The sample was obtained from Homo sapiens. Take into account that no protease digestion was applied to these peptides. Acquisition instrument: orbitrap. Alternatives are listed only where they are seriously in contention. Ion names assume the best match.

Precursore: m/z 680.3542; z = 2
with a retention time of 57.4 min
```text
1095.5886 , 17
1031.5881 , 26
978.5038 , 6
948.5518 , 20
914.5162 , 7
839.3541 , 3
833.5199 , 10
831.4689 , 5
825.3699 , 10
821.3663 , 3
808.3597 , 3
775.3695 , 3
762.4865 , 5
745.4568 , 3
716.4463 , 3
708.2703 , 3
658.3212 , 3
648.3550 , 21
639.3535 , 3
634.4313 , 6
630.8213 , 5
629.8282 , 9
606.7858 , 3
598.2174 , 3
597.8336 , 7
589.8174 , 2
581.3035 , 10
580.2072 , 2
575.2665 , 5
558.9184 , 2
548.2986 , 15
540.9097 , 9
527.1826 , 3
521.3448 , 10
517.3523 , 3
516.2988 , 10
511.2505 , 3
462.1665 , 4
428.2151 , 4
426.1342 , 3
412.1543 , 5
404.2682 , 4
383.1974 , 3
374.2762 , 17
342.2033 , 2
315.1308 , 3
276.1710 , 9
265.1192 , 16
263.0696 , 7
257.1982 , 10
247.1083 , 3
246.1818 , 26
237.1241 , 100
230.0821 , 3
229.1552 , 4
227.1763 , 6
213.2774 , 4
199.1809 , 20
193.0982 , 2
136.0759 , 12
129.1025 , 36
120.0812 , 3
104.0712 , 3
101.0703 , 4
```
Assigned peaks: y2 +KV (246.1818), y3 +K (374.2762), y4 +F (521.3448), y5 +L (634.4313), y6 +Q (762.4865), y7 +A (833.5199), y8 +D (948.5518), y9 +M[Oxidation] (1095.5886), y9 2+ (548.2986), y10 2+ +Y (629.8282), b2 +TY (265.1192), b3 +M[Oxidation] (412.1543), b4 +D (527.1826), b5 +A (598.2174), b7 +QL (839.3541), y2-NH3 (229.1552), y6-NH3 (745.4568), y9-CH4SO (1031.5881), y9-CH4SO 2+ (516.2988), y10-CH4SO 2+ (597.8336), b2-H2O (247.1083), b5-H2O (580.2072), b6-H2O (708.2703), a2 (237.1241), p-CH4SO 2+ (648.3550), KK internal (257.1982), M[Oxidation]D internal (263.0696), FK internal (276.1710), DAQ internal (315.1308), FKK internal (404.2682), YM[Oxidation]D internal (426.1342), DAQL internal (428.2151), M[Oxidation]DAQ internal (462.1665), LFKK internal (517.3523), Imm-Q (101.0703), Imm-F (120.0812), Imm-Y (136.0759)
Best hit: TYM[Oxidation]DAQLFKKV [near certain]
Modified residues: oxidation on M3
Molecular formula: C62H98N14O18S
Theoretical neutral mass: 1358.6904 Da
Share of listed intensity explained: 71%
Protein match: Ral guanine nucleotide dissociation stimulator-like 1 (RGL1, Q9NZL6)
Position in protein: 241-251
Taxon: Homo sapiens
Residues the ladder does not order: K10-V11